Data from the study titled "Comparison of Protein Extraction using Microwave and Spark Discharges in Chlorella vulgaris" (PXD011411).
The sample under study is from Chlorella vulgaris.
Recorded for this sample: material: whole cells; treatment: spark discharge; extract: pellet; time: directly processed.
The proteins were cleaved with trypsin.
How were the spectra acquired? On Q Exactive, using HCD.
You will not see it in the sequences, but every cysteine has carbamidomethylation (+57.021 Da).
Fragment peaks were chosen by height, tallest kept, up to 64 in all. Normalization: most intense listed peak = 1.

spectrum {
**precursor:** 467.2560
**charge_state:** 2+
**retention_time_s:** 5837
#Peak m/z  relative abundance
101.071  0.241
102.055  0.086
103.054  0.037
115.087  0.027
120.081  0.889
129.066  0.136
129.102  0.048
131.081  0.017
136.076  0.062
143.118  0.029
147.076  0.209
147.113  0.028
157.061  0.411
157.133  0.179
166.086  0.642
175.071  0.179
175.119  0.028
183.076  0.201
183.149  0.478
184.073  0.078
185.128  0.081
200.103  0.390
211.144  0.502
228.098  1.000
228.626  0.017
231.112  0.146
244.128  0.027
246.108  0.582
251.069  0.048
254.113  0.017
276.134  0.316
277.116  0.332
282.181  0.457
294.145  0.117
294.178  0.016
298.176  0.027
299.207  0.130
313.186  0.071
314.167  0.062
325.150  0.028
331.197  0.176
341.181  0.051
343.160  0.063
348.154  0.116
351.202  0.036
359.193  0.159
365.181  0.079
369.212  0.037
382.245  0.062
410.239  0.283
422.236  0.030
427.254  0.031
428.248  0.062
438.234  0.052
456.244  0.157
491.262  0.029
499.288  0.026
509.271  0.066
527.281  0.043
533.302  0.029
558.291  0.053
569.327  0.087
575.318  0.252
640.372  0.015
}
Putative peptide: SSAIPLAQF
Chance of being right: 0.99
Modified residues: none; Molecular formula: C43H68N10O13; Theoretical neutral mass: 932.4967 Da; Error: +0.8 ppm; Share of listed intensity explained: 83%; Cleavages seen: 7 of 8; Protein: Cupin type-1 domain-containing protein (D9Q98_003829, A0A9D4TQW4); Protein positions: 74-82; Measured neutral mass: 932.497 Da; Specificity: one end was not made by the enzyme
Assignments:
| m/z | ion |
|---|---|
| 166.086 | y1+ |
| 294.145 | y2+ |
| 365.181 | y3+ |
| 575.318 | y5+ |
| 175.071 | b2+ |
| 246.108 | b3+ |
| 359.193 | b4+ |
| 456.244 | b5+ |
| 569.327 | b6+ |
| 276.134 | y2-H2O+ |
| 277.116 | y2-NH3+ |
| 348.154 | y3-NH3+ |
| 558.291 | y5-NH3+ |
| 157.061 | b2-H2O+ |
| 228.098 | b3-H2O+ |
| 341.181 | b4-H2O+ |
| 438.234 | b5-H2O+ |
| 147.076 | a2+ |
| 331.197 | a4+ |
| 428.248 | a5+ |
| 157.133 | int(AI-CO) |
| 183.149 | int(IP-CO) |
| 185.128 | int(AI) |
| 200.103 | int(AQ) |
| 211.144 | int(IP) |
| 282.181 | int(AIP) |
| 313.186 | int(LAQ) |
| 369.212 | int(SAIP) |
| 410.239 | int(PLAQ) |
| 101.071 | Q immonium |
| 120.081 | F immonium |